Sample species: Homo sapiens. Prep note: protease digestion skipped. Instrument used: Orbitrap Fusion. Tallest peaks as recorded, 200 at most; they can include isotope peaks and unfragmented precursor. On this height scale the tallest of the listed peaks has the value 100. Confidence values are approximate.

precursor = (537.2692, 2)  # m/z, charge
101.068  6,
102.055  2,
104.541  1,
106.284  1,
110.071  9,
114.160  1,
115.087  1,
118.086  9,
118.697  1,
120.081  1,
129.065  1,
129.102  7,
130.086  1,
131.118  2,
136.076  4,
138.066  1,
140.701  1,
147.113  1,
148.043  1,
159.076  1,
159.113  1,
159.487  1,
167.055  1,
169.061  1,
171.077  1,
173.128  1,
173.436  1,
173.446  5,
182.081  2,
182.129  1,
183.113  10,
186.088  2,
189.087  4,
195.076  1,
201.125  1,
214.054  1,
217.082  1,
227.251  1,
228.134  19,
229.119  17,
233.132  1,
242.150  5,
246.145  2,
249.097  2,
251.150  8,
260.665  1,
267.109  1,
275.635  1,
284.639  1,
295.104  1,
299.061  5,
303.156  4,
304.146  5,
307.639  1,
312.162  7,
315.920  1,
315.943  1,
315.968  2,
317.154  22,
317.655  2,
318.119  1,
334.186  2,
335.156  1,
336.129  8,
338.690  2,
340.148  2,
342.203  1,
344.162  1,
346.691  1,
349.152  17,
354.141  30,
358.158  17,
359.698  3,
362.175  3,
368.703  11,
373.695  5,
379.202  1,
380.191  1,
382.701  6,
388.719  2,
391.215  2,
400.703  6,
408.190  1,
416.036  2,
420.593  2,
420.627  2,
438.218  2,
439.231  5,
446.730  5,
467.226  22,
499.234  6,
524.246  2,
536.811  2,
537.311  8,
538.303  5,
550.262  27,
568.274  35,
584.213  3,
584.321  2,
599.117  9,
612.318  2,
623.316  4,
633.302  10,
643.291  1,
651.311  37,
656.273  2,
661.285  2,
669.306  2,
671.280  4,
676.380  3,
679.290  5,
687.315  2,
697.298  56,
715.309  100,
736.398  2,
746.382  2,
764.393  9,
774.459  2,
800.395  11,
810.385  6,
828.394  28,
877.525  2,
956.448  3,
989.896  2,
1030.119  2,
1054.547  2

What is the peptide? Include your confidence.
SEHLTM(ox)LQV
How sure: near certain, 99%

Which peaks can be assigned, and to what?
118.086 y1, 246.145 y2, 217.082 b2, 354.141 b3, 467.226 b4, 568.274 b5, 284.639 b5++, 715.309 b6, 358.158 b6++, 828.394 b7, 956.448 b8, 228.134 y2-H2O, 229.119 y2-NH3, 342.203 y3-NH3, 336.129 b3-H2O, 550.262 b5-H2O, 275.635 b5-H2O++, 651.311 b6-CH4SO, 697.298 b6-H2O, 349.152 b6-H2O++, 764.393 b7-CH4SO, 810.385 b7-H2O, 189.087 a2, 439.231 a4, 687.315 a6, 800.395 a7, 242.150 internal LQ, 249.097 internal EH-H2O, 251.150 internal HL, 267.109 internal EH, 344.162 internal LTM(ox)-H2O, 362.175 internal LTM(ox), 380.191 internal EHL, 499.234 internal HLTM(ox), 102.055 E immonium, 110.071 H immonium

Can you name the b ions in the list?
b2, b3, b4, b5, b6, b7 and b8.

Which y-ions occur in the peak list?
y1 and y2.

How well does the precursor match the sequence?
Calculated m/z: 537.2684; error: +1.4 ppm.